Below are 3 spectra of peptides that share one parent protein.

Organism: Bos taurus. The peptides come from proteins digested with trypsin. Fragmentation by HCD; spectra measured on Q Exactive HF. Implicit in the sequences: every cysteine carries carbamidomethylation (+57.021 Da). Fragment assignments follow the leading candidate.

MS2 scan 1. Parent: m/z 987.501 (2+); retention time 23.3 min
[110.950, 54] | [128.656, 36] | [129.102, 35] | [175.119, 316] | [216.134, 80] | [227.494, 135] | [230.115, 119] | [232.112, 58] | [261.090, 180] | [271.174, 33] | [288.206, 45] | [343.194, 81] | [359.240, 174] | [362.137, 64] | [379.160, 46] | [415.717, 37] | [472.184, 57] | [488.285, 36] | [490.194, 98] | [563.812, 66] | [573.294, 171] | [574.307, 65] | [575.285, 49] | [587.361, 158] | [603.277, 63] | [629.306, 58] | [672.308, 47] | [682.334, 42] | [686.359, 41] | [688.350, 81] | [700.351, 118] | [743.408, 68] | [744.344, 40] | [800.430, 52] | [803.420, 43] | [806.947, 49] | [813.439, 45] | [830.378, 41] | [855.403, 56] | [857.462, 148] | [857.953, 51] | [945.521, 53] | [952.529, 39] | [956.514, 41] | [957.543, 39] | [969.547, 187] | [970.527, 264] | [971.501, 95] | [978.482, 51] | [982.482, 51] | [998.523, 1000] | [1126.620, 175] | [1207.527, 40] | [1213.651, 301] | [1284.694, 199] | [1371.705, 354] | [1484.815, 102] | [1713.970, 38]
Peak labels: 175.119 (y1 +R) | 573.294 (y5) | 743.408 (y7 +GL) | 800.430 (y8 +G) | 998.523 (y10 +PT) | 1126.620 (y11 +K) | 563.812 (y11^2) | 1213.651 (y12 +S) | 1284.694 (y13 +A) | 1371.705 (y14 +S) | 686.359 (y14^2) | 1484.815 (y15 +L) | 806.947 (y16^2 +Q) | 857.462 (y17^2 +T) | 261.090 (b2 +ME) | 362.137 (b3 +T) | 490.194 (b4 +Q) | 603.277 (b5 +L) | 472.184 (b4-H2O) | 672.308 (b6-H2O) | 830.378 (b8-H2O) | 575.285 (a5) | 978.482 (parent-H2O^2) | 216.134 (internal SK) | 230.115 (internal TQ) | 343.194 (internal TQL)
Peptide: METQLSASKPTGGLPETAR (confidence 99%)

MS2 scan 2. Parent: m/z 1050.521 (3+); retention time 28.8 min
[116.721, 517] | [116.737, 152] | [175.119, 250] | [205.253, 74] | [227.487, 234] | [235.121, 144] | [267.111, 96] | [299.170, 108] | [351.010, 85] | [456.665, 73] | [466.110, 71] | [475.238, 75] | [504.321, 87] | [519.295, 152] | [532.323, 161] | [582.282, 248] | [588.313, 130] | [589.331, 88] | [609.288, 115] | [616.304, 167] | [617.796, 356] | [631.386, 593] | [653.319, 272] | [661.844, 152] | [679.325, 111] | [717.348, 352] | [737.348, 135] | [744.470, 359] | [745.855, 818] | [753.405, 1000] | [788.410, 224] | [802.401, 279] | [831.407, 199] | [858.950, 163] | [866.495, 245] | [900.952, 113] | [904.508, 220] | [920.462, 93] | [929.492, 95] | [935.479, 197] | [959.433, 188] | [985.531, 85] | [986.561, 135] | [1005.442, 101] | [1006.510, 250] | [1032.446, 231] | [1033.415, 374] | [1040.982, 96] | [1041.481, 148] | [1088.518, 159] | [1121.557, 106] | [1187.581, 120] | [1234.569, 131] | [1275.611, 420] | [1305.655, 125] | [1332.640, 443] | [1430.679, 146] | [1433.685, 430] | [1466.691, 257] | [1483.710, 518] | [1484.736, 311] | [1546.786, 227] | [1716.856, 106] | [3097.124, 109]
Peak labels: 589.331 (y5) | 935.479 (y9) | 1006.510 (y10 +A) | 1121.557 (y11 +D) | 1275.611 (y13 +PG) | 1332.640 (y14 +G) | 1546.786 (y16 +LT) | 679.325 (b5) | 920.462 (b7 +QL) | 582.282 (b9^2 +NE) | 1234.569 (b10 +A) | 617.796 (b10^2) | 1305.655 (b11 +A) | 653.319 (b11^2) | 1433.685 (b12 +Q) | 717.348 (b12^2) | 745.855 (b13^2 +G) | 802.401 (b14^2 +I) | 1716.856 (b15 +L) | 858.950 (b15^2) | 831.407 (y8-NH3) | 609.288 (b10-NH3^2) | 737.348 (b13-NH3^2) | 900.952 (b16-NH3^2) | 267.111 (internal HE) | 299.170 (internal QGI)
Peptide: RQQHEQLNEAAQGILTGPGDASASTSQVQK (confidence 99%)

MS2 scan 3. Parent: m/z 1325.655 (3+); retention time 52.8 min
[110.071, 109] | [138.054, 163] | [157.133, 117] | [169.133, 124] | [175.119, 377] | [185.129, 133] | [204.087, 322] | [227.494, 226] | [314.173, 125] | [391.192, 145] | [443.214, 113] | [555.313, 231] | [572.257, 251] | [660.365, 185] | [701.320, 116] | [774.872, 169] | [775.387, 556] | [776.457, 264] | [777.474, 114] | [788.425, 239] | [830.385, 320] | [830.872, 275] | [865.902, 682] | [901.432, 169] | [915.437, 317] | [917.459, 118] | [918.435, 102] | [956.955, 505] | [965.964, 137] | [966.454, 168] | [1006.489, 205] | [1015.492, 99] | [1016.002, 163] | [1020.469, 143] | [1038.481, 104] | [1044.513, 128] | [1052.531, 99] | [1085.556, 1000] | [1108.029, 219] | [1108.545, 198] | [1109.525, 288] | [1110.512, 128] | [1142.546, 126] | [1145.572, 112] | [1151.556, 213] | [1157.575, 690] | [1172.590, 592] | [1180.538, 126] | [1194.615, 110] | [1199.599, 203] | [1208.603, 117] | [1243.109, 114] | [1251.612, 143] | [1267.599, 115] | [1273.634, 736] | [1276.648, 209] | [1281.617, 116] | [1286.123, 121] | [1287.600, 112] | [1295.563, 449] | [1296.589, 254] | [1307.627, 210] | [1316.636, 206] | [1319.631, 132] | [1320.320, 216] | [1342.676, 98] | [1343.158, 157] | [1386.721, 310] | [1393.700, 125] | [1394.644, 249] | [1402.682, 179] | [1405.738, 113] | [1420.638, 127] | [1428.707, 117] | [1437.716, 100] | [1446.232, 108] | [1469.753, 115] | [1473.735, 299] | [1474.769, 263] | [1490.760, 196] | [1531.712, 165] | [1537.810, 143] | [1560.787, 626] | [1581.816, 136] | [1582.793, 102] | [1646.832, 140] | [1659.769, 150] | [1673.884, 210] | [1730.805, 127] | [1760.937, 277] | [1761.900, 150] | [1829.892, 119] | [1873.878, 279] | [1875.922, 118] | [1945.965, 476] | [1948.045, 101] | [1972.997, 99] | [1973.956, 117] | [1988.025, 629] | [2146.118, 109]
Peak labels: 175.119 (y1 +R) | 391.192 (y3 +SE) | 660.365 (y6 +GVL) | 788.425 (y7 +Q) | 917.459 (y8 +E) | 1085.556 (y10 +PA) | 1172.590 (y11 +S) | 1273.634 (y12 +T) | 1386.721 (y13 +L) | 1473.735 (y14 +S) | 1560.787 (y15 +S) | 1673.884 (y16 +L) | 1760.937 (y17 +S) | 1945.965 (y19 +GQ) | 2146.118 (y21 +TV) | 185.129 (b2 +AL) | 314.173 (b3 +E) | 443.214 (b4 +E) | 572.257 (b5 +E) | 901.432 (b8 +IES) | 1038.481 (b9 +H) | 1109.525 (b10 +A) | 1180.538 (b11 +A) | 1295.563 (b12 +D) | 1394.644 (b13 +V) | 1531.712 (b14 +H) | 1659.769 (b15 +Q) | 830.385 (b15^2) | 1730.805 (b16 +A) | 865.902 (b16^2) | 1829.892 (b17 +V) | 915.437 (b17^2) | 965.964 (b18^2 +T) | 1015.492 (b19^2 +V) | 1108.029 (b21^2 +GQ) | 1151.556 (b22^2 +S) | 1251.612 (b24^2 +LS) | 1020.469 (b9-H2O) | 956.955 (b18-H2O^2) | 1006.489 (b19-H2O^2) | 1142.546 (b22-H2O^2) | 1199.599 (b23-NH3^2) | 1243.109 (b24-NH3^2) | 1286.123 (b25-H2O^2) | 1342.676 (b26-H2O^2) | 1343.158 (b26-NH3^2) | 1393.700 (b27-NH3^2) | 157.133 (a2) | 1319.631 (parent-H2O^3) | 110.071 (imm H) | 1016.002 (b19^2+i)
Peptide: ALEEEIESHAADVHQAVTVGQSLSSLTSPAEQGVLSER (confidence 99%)

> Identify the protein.
Microtubule actin crosslinking factor 1 (MACF1, A0AAA9T0L5).